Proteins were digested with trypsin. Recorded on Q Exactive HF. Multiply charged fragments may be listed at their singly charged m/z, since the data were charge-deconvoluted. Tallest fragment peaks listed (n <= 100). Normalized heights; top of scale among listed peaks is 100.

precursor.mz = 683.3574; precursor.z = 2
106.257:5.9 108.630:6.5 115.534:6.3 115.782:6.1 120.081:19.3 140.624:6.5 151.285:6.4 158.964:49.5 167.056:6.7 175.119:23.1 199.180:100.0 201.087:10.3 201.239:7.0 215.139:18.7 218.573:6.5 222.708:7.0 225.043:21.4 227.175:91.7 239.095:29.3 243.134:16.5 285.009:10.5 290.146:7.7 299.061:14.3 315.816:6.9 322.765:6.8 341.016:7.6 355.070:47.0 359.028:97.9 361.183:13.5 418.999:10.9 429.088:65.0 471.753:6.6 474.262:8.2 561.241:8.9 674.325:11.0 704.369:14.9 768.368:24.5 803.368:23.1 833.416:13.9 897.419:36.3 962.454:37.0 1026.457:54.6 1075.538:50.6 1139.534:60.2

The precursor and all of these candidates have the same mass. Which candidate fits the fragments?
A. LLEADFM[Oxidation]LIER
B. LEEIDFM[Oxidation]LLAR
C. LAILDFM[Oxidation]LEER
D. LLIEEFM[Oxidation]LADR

LLIEEFM[Oxidation]LADR, labeled D. Matched b and y ions by option: 3 for A, 2 for B, 1 for C and 9 for D.

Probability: 99%
Peak annotations:
- 120.081: Imm-F
- 175.119: y1
- 199.180: a2
- 215.139: int(IE-CO)
- 227.175: b2
- 243.134: int(IE)
- 290.146: y2
- 361.183: y3
- 474.262: y4
- 704.369: y6-CH4SO
- 768.368: y6
- 833.416: y7-CH4SO
- 897.419: y7
- 962.454: y8-CH4SO
- 1026.457: y8
- 1075.538: y9-CH4SO
- 1139.534: y9